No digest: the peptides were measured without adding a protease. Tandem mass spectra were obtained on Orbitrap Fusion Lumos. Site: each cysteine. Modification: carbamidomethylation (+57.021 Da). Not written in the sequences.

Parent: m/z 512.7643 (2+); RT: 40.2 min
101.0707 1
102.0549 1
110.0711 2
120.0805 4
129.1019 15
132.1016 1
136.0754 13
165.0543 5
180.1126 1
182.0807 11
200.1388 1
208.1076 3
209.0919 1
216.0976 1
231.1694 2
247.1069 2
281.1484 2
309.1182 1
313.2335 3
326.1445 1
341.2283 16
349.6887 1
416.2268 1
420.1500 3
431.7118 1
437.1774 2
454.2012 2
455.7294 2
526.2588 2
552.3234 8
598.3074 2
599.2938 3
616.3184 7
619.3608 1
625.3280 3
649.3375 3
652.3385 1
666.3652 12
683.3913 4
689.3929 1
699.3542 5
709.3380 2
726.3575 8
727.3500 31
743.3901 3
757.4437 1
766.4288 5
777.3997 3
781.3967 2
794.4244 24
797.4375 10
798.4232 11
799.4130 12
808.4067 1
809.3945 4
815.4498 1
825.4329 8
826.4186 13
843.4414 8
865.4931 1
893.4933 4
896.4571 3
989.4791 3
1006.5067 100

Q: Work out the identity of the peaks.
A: y1 +Y at 182.0807, y2 +V at 281.1484, y5 +RSQ at 652.3385, y6 +F at 799.4130, y7 +P at 896.4571, b5 at 616.3184, b7 +QV at 843.4414, y6-H2O at 781.3967, b2-H2O at 208.1076, b2-NH3 at 209.0919, b5-H2O at 598.3074, b5-NH3 at 599.2938, b6-NH3 at 727.3500, b7-H2O at 825.4329, b7-NH3 at 826.4186, a1 at 101.0707, a7 at 815.4498, immonium F at 120.0805, immonium Y at 136.0754

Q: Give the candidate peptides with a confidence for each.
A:
* QPFRSQVY	very high, 99%
Probably mixed in: RAIPNNQVL (2+, m/z 512.80): y1 at 132.1016, y2 at 231.1694, b3 at 341.2283, b5 at 552.3234, b6 at 666.3652, b7 at 794.4244, b8 at 893.4933